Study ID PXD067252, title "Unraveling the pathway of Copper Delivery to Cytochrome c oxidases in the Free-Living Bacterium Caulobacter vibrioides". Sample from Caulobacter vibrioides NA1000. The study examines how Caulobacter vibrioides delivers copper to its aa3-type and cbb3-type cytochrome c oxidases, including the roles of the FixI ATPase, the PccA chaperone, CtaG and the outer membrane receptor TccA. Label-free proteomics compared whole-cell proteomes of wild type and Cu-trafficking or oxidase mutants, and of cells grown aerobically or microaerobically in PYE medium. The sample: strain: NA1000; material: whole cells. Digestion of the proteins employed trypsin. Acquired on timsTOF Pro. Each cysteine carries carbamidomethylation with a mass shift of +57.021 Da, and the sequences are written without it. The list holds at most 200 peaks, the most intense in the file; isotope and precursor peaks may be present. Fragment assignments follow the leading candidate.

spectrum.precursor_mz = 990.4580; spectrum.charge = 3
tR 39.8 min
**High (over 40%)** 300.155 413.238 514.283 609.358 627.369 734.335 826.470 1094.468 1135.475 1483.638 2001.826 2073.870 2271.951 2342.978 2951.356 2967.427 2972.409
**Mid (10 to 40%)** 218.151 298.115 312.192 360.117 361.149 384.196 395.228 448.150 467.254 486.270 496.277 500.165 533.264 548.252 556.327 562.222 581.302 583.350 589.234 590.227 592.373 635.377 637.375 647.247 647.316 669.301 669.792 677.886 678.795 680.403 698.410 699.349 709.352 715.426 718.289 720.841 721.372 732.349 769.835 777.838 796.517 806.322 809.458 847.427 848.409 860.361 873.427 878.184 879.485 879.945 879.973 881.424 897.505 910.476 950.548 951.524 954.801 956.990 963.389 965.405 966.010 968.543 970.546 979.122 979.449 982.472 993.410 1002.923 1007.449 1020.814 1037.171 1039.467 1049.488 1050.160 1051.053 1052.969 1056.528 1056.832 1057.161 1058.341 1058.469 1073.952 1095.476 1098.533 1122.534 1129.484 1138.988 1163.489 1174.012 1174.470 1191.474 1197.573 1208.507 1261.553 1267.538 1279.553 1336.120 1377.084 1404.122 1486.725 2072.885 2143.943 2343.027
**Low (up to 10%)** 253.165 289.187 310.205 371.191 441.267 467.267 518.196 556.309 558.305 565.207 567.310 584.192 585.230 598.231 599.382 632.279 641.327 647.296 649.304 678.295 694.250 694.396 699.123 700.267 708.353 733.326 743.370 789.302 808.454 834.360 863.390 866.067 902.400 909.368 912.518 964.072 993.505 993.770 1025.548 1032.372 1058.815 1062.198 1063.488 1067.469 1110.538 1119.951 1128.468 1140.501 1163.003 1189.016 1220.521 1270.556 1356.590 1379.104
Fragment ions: 218.151 y2 +AK, 289.187 y3 +A, 647.296 y6 +DEN, 734.335 y7 +S, 847.427 y8 +L, 1007.449 y9 +C, 1094.468 y10 +S, 1208.507 y11 +N, 678.295 y12^2 +F, 1483.638 y13 +Q, 777.838 y14^2 +A, 2001.826 y18, 2072.885 y19 +A, 2143.943 y20 +A, 2271.951 y21 +Q, 2342.978 y22 +A, 300.155 b3 +GEL, 413.238 b4 +L, 514.283 b5 +T, 627.369 b6 +I, 698.410 b7 +A, 826.470 b8 +Q, 897.505 b9 +A, 968.543 b10 +A, 1025.548 b11 +G, 1486.725 b15, 1191.474 y11-NH3, 669.301 y12-H2O^2, 669.792 y12-NH3^2, 733.326 y13-H2O^2, 1163.003 y22-H2O^2, 1163.489 y22-NH3^2, 1270.556 y24-NH3^2, 395.228 b4-H2O, 496.277 b5-H2O, 609.358 b6-H2O, 680.403 b7-H2O, 808.454 b8-H2O, 879.485 b9-H2O, 950.548 b10-H2O, 951.524 b10-NH3, 448.150 internal GM(ox)NE, 1095.476 y10 isotope
Top hit: GELLTIAQAAGM(ox)NEAQFNSCLSDENAAK
Chance of being right: 0.99
Molecular formula: C122H197N35O47S2
Calculated monoisotopic mass: 2968.3543 Da
Precursor error: -0.7 ppm
Matched intensity: 41%
Backbone bonds with an ion: 20 of 27
Residues whose order the peaks leave open: G1-L3, M12-E14, D23-N25, A27-K28